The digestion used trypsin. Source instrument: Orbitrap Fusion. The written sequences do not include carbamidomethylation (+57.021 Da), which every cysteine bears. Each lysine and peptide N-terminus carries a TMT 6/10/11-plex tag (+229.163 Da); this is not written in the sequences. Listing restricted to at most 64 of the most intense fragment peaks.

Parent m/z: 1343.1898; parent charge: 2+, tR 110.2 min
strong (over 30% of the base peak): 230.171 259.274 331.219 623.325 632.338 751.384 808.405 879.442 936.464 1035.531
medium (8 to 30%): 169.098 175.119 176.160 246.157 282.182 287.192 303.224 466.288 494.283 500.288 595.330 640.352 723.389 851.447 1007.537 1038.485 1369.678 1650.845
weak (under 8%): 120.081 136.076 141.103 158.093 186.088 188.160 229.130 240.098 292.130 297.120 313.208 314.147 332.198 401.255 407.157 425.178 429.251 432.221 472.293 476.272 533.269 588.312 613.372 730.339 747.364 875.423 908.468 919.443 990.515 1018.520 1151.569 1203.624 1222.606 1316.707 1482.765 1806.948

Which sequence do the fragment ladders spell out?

Converting the precursor at m/z 1343.1898 (2+) to neutral mass gives 2684.365 Da.

For the y series, read from the C-terminus and start from water plus a proton (19.018):
y1 175.119: +156.101 = R
y2 246.157: +71.038 = A
y ion 432.221: +186.064 = a gap, perhaps W, or A + D, or E + G
y ion 533.269: +101.048 = T
y ion 632.338: +99.069 = V
y ion 747.364: +115.026 = D
y ion 875.423: +128.059 = Q
y ion 1038.485: +163.062 = Y
y ion 1151.569: +113.084 = L/I
y ion 1222.606: +71.037 = A
y ion 1369.678: +147.072 = F
y ion 1482.765: +113.087 = L/I
y ion 1650.845: +168.080 = a gap, perhaps A + P
y ion 1806.948: +156.103 = a gap, perhaps R, or G + V
MH+ minus the last y ion: 878.42 = a gap, left open

Starting from a proton (1.007), the b series reads from the N-terminus:
b1 331.219: +330.212 = T with the terminal +229.16
b2 494.283: +163.064 = Y
b3 623.325: +129.042 = E
b4 751.384: +128.059 = Q
b5 808.405: +57.021 = G
b6 879.442: +71.037 = A
b7 936.464: +57.022 = G
b8 1035.531: +99.067 = V
b10 1203.624: +168.093 = a gap, perhaps A + P
b11 1316.707: +113.083 = L/I

That gives TYEQGAGV[168.093]LFALYQDVT[186.064]AR; these steps do not settle the rest. Mass does not tell L from I, so L stands for either.

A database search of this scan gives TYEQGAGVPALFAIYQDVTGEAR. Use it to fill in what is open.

168.093 = PA (calculated 168.090)
186.064 = GE (calculated 186.064)
The whole peptide comes to 2684.365 Da, against 2684.365 measured.

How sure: 99%
Assigned peaks: 120.081 -> immonium F, 136.076 -> immonium Y, 141.103 -> int. PA-28, 158.093 -> y1-17, 169.098 -> int. PA, 175.119 -> y1, 186.088 -> int. QG, 229.130 -> y2-17, 230.171 -> intact tag, 246.157 -> y2, 282.182 -> int. PAL, 292.130 -> int. YQ, 303.224 -> a1, 314.147 -> int. QGAG, 331.219 -> b1, 332.198 -> int. ALF, 407.157 -> int. YQD, 429.251 -> int. PALF, 432.221 -> y4, 466.288 -> a2, 476.272 -> b2-18, 494.283 -> b2, 500.288 -> int. PALFA, 533.269 -> y5, 595.330 -> a3, 613.372 -> int. PALFAI, 623.325 -> b3, 632.338 -> y6, 723.389 -> a4, 730.339 -> y7-17, 747.364 -> y7, 751.384 -> b4, 808.405 -> b5, 851.447 -> a6, 875.423 -> y8, 879.442 -> b6, 908.468 -> a7, 919.443 -> b7-17, 936.464 -> b7, 1007.537 -> a8, 1035.531 -> b8, 1038.485 -> y9, 1151.569 -> y10, 1203.624 -> b10, 1222.606 -> y11, 1316.707 -> b11, 1369.678 -> y12, 1482.765 -> y13, 1650.845 -> y15, 1806.948 -> y17